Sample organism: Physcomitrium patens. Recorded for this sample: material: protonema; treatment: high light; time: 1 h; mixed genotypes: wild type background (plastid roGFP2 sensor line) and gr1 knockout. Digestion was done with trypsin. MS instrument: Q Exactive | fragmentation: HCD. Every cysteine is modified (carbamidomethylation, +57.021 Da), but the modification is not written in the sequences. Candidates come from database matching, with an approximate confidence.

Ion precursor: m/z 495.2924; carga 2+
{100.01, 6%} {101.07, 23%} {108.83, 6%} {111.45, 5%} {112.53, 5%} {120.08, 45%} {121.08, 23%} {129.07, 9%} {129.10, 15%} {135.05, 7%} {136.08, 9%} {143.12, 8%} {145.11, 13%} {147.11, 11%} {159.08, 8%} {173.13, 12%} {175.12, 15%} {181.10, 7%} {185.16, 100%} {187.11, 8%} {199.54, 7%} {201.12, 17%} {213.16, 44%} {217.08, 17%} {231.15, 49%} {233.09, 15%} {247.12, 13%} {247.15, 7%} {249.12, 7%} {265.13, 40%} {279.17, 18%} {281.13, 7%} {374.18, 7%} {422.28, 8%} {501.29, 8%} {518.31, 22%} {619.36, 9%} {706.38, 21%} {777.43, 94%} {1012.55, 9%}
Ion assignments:
120.08,F immonium
159.08,internal AS
175.12,y1
185.16,a2
213.16,b2
501.29,y4-17
518.31,y4
619.36,y5
706.38,y6
777.43,y7
Interpretation: LVASTPFVR
Match confidence: 99%
Modifications: none | Monoisotopic mass: 988.5706 Da | Mass error: -0.3 ppm | Bonds covered: 5 of 8 | Observed mass: 988.570 Da | Stretches of unproven order: L1-V2, P6-V8